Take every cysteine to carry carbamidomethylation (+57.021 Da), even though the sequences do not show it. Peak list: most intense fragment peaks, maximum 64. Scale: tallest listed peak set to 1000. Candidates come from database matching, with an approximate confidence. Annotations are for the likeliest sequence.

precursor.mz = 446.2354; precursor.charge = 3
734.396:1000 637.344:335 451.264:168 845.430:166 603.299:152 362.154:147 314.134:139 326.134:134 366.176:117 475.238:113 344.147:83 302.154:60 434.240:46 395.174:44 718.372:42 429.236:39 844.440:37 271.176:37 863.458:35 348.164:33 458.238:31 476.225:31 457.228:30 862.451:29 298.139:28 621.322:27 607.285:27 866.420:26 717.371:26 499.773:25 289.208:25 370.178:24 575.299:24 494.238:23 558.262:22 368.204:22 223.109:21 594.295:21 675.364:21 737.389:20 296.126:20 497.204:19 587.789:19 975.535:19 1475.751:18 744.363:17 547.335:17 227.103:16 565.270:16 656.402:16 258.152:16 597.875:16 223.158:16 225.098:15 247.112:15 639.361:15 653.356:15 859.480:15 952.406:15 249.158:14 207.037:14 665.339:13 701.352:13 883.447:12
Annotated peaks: 451.264 [y3], 637.344 [y4], 734.396 [y5], 862.451 [y6], 975.535 [y7], 225.098 [b2], 362.154 [b3], 475.238 [b4], 603.299 [b5], 302.154 [b5^2], 271.176 [y2-17], 434.240 [y3-17], 717.371 [y5-17], 845.430 [y6-17], 344.147 [b3-18], 457.228 [b4-18], 575.299 [a5]
Proposed sequence: HSHIQPWYLR (near certain)
Modified residues: none; Chemical formula: C63H89N19O14; Intensity explained: 64%; From protein: Prostaglandin E synthase 2 (Ptges2, Q8BWM0); Protein positions: 355-364; Organism: Mus musculus; Precursor neutral mass: 1335.684 Da; Order not fixed by the main ion series: H1-S2, Y8-R10

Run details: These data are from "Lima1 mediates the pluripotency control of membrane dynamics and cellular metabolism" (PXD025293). Sample source (organism): Mus musculus. Sample conditions: treatment: proximity-dependent biotinylation of Lima1 interactors; extract: anti-biotin antibody enrichment of biotinylated peptides. Protein digestion was performed with trypsin. Acquired on timsTOF Pro. Processing: isotope clusters collapsed and converted to charge 1; other peaks left as measured.